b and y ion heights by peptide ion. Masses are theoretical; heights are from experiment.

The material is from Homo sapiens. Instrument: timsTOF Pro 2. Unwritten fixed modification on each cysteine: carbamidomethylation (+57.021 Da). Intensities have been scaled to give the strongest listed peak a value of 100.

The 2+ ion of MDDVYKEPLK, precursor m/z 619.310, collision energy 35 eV
357.250 ... 100 "y3",
362.102 ... 36 "b3",
486.292 ... 79 "y4",
614.387 ... 53 "y5",
777.451 ... 79 "y6",
876.519 ... 46 "y7",
881.371 ... 58 "b7",
1106.573 ... 55 "y9"

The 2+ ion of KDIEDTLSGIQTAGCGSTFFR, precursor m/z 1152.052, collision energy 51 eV
322.187 ... 100 "y2",
469.256 ... 41 "y3",
486.256 ... 35 "b4",
815.415 ... 36 "b7",
874.388 ... 43 "y7",
902.447 ... 37 "b8",
1072.552 ... 40 "b10",
1231.552 ... 73 "y11"

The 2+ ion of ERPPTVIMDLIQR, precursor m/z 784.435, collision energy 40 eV
286.151 ... 100 "b2",
303.178 ... 57 "y2",
529.346 ... 66 "y4",
644.373 ... 80 "y5",
680.373 ... 43 "b6",
775.413 ... 36 "y6",
793.457 ... 42 "b7",
888.497 ... 21 "y7",
924.497 ... 21 "b8",
1039.524 ... 26 "b9",
1185.666 ... 33 "y10",
1282.719 ... 26 "y11"

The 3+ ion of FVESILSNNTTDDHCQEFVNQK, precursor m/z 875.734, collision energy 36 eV
247.144 ... 21 "b2",
376.187 ... 40 "b3",
389.214 ... 39 "y3",
463.219 ... 26 "b4",
488.283 ... 26 "y4",
576.303 ... 41 "b5",
635.351 ... 44 "y5",
652.788 ... 42 "y10^2",
689.387 ... 25 "b6",
710.302 ... 35 "y11^2",
760.825 ... 38 "y12^2",
764.394 ... 8 "y6",
787.360 ... 13 "b14^2",
811.349 ... 56 "y13^2",
868.371 ... 30 "y14^2",
890.462 ... 18 "b8",
892.452 ... 22 "y7",
925.392 ... 34 "y15^2",
968.908 ... 96 "y16^2",
995.926 ... 22 "b17^2",
1025.450 ... 100 "y17^2",
1052.483 ... 35 "y8",
1081.992 ... 19 "y18^2",
1125.508 ... 59 "y19^2",
1189.542 ... 26 "y9",
1190.030 ... 29 "y20^2",
1240.045 ... 25 "b21^2"

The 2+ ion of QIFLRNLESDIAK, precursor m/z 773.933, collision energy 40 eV
242.150 ... 74 "b2",
389.218 ... 100 "b3",
446.261 ... 21 "y4",
502.302 ... 25 "b4",
533.293 ... 16 "y5",
775.420 ... 22 "y7",
1045.564 ... 49 "y9",
1158.648 ... 20 "y10",
1305.716 ... 3 "y11"

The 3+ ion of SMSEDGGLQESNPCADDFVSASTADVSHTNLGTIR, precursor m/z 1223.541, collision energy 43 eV
550.181 ... 66 "b5",
559.356 ... 92 "y5",
642.339 ... 100 "y12^2",
774.447 ... 55 "y7",
815.413 ... 38 "y16^2",
905.367 ... 46 "b9",
995.995 ... 65 "y19^2",
998.538 ... 50 "y9",
1121.442 ... 58 "b11",
1446.657 ... 52 "y27^2"